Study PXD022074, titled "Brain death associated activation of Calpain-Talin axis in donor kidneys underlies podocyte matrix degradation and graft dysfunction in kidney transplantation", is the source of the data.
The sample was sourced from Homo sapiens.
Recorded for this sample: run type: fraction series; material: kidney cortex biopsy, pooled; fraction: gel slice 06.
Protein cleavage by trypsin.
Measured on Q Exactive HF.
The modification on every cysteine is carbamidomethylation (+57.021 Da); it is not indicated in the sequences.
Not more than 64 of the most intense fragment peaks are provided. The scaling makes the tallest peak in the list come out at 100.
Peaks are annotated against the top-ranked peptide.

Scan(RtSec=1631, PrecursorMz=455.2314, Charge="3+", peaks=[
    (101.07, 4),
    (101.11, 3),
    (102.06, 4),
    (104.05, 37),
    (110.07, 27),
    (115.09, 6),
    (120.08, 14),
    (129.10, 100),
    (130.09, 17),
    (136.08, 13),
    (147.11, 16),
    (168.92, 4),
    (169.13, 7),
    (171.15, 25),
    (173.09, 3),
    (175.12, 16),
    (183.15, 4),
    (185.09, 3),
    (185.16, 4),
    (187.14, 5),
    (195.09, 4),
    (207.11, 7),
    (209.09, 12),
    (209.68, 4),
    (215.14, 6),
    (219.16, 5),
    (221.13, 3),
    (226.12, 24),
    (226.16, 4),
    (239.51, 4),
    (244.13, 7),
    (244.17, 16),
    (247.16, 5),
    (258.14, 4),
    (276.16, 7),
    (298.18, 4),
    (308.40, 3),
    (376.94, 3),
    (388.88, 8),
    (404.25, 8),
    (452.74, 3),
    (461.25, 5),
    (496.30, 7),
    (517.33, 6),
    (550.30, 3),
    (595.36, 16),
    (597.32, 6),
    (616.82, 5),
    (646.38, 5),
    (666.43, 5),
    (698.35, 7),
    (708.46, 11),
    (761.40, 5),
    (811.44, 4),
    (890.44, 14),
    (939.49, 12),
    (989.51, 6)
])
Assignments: 129.10 -> y1-18, 104.05 -> Imm-M, 130.09 -> y1-17, 147.11 -> y1, 890.44 -> y7, 404.25 -> y3, 276.16 -> y2, 989.51 -> y8, 517.33 -> y4, 646.38 -> y5, 616.82 -> y10^2+, 761.40 -> y6, 258.14 -> y2-18, 102.06 -> Imm-E, 550.30 -> y9-18^2+, 101.11 -> Imm-K
Proposed sequence: MDKVEDELKEK - secure
Molecular formula: C57H98N14O22S
Backbone bonds with an ion: 9 of 10
Protein match: Structural maintenance of chromosomes protein 1A (SMC1A, Q14683)
Residues: 256-266
Neutral mass: 1362.672 Da